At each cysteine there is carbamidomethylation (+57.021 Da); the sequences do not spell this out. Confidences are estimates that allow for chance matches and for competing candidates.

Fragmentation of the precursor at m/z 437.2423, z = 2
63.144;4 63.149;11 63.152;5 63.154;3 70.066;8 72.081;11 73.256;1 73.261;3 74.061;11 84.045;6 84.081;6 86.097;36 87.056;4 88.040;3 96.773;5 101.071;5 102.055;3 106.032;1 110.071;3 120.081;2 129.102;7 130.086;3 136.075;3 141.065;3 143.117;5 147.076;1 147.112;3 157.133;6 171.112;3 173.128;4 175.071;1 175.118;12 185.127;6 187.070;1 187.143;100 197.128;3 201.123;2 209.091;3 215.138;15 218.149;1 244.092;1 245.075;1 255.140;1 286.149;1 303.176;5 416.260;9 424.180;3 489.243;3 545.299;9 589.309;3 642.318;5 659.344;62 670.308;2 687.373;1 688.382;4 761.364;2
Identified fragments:
ion	m/z
a2	187.143
y5	659.344
immonium L/I	86.097
b2	215.138
a1	74.061
y4	545.299
y3	416.260
immonium E-H2O	84.045
immonium Q	101.071
y5-NH3	642.318
y2	303.176
immonium N	87.056
b2-H2O	197.128
immonium E	102.055
y2-NH3	286.149
internal-NE	244.092
y1	147.076
Candidates:
1. TLNELRQ: 0.98
Mods: none; Matched intensity: 65%; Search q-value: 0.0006; Observed mass: 872.470 Da

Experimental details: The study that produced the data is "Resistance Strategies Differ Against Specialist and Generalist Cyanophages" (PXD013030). Conditions of this sample: organism: Synechococcus; treatment: cyanophage infection. Digestion was done with trypsin. Setup: Q Exactive, HCD.